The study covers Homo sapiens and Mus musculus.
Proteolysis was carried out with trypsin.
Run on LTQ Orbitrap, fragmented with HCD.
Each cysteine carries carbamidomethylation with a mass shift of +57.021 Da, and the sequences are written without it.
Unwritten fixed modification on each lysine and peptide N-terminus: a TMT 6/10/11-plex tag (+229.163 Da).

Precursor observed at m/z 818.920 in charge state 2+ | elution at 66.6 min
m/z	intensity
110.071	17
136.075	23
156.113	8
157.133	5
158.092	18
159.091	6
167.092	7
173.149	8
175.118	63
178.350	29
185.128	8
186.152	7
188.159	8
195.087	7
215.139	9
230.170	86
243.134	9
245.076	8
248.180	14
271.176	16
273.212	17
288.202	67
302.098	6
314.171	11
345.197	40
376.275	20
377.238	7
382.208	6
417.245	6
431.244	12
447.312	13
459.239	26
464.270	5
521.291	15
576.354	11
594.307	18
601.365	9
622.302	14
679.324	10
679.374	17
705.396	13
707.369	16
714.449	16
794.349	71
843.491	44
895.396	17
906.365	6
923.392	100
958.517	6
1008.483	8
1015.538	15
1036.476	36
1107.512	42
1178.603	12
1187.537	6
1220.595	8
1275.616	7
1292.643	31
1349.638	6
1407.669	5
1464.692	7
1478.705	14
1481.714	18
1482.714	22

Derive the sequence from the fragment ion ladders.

The precursor's neutral mass is 1635.825 Da, given m/z 818.920 and charge 2+.

The y-ion series, read from the C-terminus, with a start of 19.018 (water plus a proton):
y1 175.118: +156.100 = R
y2 288.202: +113.084 = L/I
y3 417.245: +129.043 = E
y5 601.365: +184.120 = a gap (could be A + L/I, in either order)
y6 714.449: +113.084 = L/I
y7 843.491: +129.042 = E
y8 958.517: +115.026 = D
y9 1015.538: +57.021 = G
y10 1178.603: +163.065 = Y
y11 1292.643: +114.040 = N
Spacing between the final y ion and MH+: 344.19 = D with the terminal +229.16

b ladder from the N-terminus, baseline proton = 1.007:
b1 345.197: +344.190 = D with the terminal +229.16
b2 459.239: +114.042 = N
b3 622.302: +163.063 = Y
b4 679.324: +57.022 = G
b5 794.349: +115.025 = D
b6 923.392: +129.043 = E
b7 1036.476: +113.084 = L/I
b8 1107.512: +71.036 = A
b9 1220.595: +113.083 = L/I
b10 1349.638: +129.043 = E
Last b ion to whole peptide (MH+, less water): 269.18 = a gap (could be L/I + R, in either order)

The matched peptide is DNYGDEIAIELR, calculated mass 1635.831 Da. The ladders do not distinguish L from I.

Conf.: 0.99
Explained peaks:
m/z 175.118: y1
m/z 288.202: y2
m/z 417.245: y3
m/z 601.365: y5
m/z 714.449: y6
m/z 843.491: y7
m/z 958.517: y8
m/z 1015.538: y9
m/z 1178.603: y10
m/z 1292.643: y11
m/z 345.197: b1
m/z 459.239: b2
m/z 622.302: b3
m/z 679.324: b4
m/z 794.349: b5
m/z 923.392: b6
m/z 1036.476: b7
m/z 1107.512: b8
m/z 1220.595: b9
m/z 1349.638: b10
m/z 158.092: y1-NH3
m/z 271.176: y2-NH3
m/z 1275.616: y11-NH3
m/z 906.365: b6-NH3
m/z 431.244: a2
m/z 594.307: a3
m/z 895.396: a6
m/z 1008.483: a7
m/z 157.133: internal IA-CO
m/z 185.128: internal IA
m/z 215.139: internal EI-CO
m/z 243.134: internal EI
m/z 245.076: internal DE
m/z 302.098: internal GDE
m/z 314.171: internal EIA
m/z 136.075: imm Y
m/z 230.170: cleaved tag